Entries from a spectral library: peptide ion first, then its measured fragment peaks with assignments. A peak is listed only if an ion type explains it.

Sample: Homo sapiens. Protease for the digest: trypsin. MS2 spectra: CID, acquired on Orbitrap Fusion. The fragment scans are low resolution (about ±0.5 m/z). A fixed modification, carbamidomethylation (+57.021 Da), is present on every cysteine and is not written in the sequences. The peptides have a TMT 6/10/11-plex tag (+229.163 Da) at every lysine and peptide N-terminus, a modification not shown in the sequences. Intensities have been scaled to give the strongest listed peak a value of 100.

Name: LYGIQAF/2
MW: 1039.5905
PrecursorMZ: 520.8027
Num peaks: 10
166.1 15 y1+
237.1 29 y2+
343.2 4 b1+
365.2 19 y3+
511.8 54 prec-H2O++
676.4 42 b4+
677.5 5 b4+ 13C
698.3 5 y6+
804.6 100 b5+
875.7 65 b6+
How sure: confident, 99%